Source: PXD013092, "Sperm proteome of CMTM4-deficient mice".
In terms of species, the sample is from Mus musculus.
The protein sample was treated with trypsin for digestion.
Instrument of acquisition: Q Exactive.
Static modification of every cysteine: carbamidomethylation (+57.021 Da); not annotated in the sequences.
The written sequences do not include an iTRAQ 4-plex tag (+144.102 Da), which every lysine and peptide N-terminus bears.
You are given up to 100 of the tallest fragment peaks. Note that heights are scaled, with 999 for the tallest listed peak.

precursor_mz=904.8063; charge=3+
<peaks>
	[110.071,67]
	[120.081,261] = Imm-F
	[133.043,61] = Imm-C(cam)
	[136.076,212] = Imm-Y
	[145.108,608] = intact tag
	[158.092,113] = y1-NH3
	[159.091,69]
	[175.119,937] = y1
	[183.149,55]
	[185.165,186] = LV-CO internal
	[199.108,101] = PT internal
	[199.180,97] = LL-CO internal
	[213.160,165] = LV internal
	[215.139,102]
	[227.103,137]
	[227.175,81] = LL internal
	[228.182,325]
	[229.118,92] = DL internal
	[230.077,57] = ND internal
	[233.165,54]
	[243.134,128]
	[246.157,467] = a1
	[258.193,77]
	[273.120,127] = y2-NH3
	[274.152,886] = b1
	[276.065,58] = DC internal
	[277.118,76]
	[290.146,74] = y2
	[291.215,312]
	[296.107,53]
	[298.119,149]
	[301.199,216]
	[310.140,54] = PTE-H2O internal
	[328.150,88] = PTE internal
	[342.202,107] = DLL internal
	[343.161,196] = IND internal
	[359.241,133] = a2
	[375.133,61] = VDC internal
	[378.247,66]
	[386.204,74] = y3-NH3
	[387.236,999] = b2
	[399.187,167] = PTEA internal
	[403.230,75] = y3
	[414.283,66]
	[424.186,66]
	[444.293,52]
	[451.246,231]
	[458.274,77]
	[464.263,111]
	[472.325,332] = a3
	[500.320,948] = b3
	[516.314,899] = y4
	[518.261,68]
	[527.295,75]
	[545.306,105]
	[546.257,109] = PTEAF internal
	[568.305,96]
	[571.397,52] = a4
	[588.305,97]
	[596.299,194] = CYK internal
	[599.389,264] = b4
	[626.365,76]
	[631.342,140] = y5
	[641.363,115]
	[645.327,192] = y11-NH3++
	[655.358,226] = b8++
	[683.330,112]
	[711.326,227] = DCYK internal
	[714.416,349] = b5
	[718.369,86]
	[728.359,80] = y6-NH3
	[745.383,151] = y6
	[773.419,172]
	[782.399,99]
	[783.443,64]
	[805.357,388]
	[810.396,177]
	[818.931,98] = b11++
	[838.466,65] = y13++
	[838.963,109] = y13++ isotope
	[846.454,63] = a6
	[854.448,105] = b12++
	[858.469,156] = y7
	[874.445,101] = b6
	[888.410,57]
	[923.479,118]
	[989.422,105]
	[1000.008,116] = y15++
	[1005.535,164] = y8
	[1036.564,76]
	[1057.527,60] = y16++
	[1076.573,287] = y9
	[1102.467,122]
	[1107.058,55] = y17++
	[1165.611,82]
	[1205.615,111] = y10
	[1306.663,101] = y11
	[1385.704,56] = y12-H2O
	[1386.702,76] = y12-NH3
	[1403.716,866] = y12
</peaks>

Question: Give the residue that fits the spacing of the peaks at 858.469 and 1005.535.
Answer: Gap: 147.066 | Match: phenylalanine (F) | Residue mass: 147.068

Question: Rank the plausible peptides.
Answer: {"ELLVDCYKPTEAFINDLLDR": "almost certain"}

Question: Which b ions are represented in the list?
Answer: b1, b2, b3, b4, b5, b6, b8, b11 and b12.

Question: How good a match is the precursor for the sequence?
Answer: Compared with the calculated m/z (904.8101), the error amounts to -4.2 ppm.

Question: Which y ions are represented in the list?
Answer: y1, y2, y3, y4, y5, y6, y7, y8, y9, y10, y11, y12, y13, y15, y16 and y17.